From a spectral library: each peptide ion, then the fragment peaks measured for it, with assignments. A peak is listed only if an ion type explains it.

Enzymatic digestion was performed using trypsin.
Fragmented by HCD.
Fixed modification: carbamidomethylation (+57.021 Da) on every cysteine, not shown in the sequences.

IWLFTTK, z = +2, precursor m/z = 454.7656
147.11|20.7 = y1+
159.09|32.5 = imm. W
230.15|7.6 = y2-H2O+
233.16|6.0 = int(LF-CO)
248.16|38.1 = y2+
249.12|4.5 = int(FT)
261.16|14.7 = int(LF)
272.18|76.5 = a2+
300.17|47.0 = b2+
331.20|4.1 = y3-H2O+
344.20|4.5 = int(LFT-H2O)
349.21|51.7 = y3+
350.17|3.9 = int(FTT)
362.21|4.4 = int(LFT)
447.24|4.2 = int(WLF)
478.27|5.3 = y4-H2O+
496.28|55.7 = y4+
591.35|13.5 = y5-H2O+
609.36|100.0 = y5+
795.44|52.7 = y6+
Reliability: 0.99

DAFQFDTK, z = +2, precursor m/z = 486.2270
147.11|29.2 = y1+
159.08|96.6 = a2+
169.06|3.8 = b2-H2O+
187.07|40.9 = b2+
230.15|15.8 = y2-H2O+
248.14|4.1 = int(FQ-CO)
248.16|100.0 = y2+
263.10|7.1 = int(FD)
276.13|50.3 = int(FQ)
334.14|3.6 = b3+
345.18|3.7 = y3-H2O+
363.19|29.2 = y3+
364.15|6.5 = int(FDT)
391.16|6.4 = int(QFD)
492.25|8.3 = y4-H2O+
510.25|73.5 = y4+
538.23|6.8 = int(FQFD)
620.30|20.8 = y5-H2O+
621.29|60.7 = y5-NH3+
638.31|42.5 = y5+
767.37|2.9 = y6-H2O+
785.38|59.9 = y6+
Reliability: 0.99

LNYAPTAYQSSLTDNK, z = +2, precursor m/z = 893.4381
171.11|3.6 = int(PT-CO)
181.10|3.7 = int(PT-H2O)
199.11|4.4 = int(PT)
200.14|4.5 = a2+
207.11|3.6 = int(YA-CO)
211.11|8.1 = b2-NH3+
228.13|90.6 = b2+
235.11|4.7 = int(YA)
250.12|4.0 = int(NY-CO)
252.13|4.7 = int(APT-H2O)
261.16|10.9 = y2+
270.15|6.8 = int(APT)
278.11|8.5 = int(NY)
349.15|9.7 = int(NYA)
363.20|4.9 = a3+
373.19|2.2 = b3-H2O+
374.17|1.8 = b3-NH3+
376.18|4.8 = y3+
391.20|56.3 = b3+
433.21|5.1 = int(YAPT)
434.24|4.9 = a4+
445.21|2.1 = b4-NH3+
462.23|8.3 = b4+
477.23|11.2 = y4+
561.27|6.3 = int(PTAYQ)
590.32|5.8 = y5+
662.82|17.6 = y12++
677.35|9.9 = y6+
698.35|5.2 = y13++
764.38|20.6 = y7+
1055.50|23.5 = y9+
1126.53|13.7 = y10+
1179.53|1.8 = b11-NH3+
1227.58|7.3 = y11+
1306.62|10.1 = y12-H2O+
1307.62|12.3 = y12-NH3+
1324.64|100.0 = y12+
1378.65|1.8 = y13-NH3+
1395.67|15.8 = y13+
1558.74|4.7 = y14+
Reliability: 0.99

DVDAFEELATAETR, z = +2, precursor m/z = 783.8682
158.09|1.8 = y1-NH3+
159.08|2.0 = int(DA-CO)
175.12|10.0 = y1+
187.07|7.3 = int(DA)
187.11|72.6 = a2+
191.12|4.3 = int(AF-CO)
215.10|41.6 = b2+
219.11|5.7 = int(AF)
243.13|1.8 = int(EL)
249.12|2.6 = int(FE-CO)
259.09|2.1 = int(EE)
259.14|2.5 = y2-NH3+
276.17|32.7 = y2+
277.12|11.0 = int(FE)
286.14|4.7 = int(VDA)
312.12|4.2 = b3-H2O+
330.13|80.0 = b3+
334.14|10.5 = int(DAF)
348.16|1.8 = int(AFE)
372.18|2.1 = int(EEL)
373.17|4.6 = a4+
388.19|1.9 = y3-NH3+
401.17|37.3 = b4+
405.21|13.2 = y3+
406.16|7.8 = int(FEE)
463.18|5.7 = int(DAFE)
476.25|20.7 = y4+
577.29|48.1 = y5+
630.32|2.1 = y6-H2O+
631.31|2.2 = y6-NH3+
648.33|69.4 = y6+
677.28|6.5 = b6+
761.41|54.7 = y7+
806.32|5.1 = b7+
872.45|8.9 = y8-H2O+
890.46|70.7 = y8+
1001.49|10.1 = y9-H2O+
1019.50|100.0 = y9+
1166.57|68.5 = y10+
1237.61|19.8 = y11+
1334.63|4.1 = y12-H2O+
1352.64|23.3 = y12+
Reliability: 0.99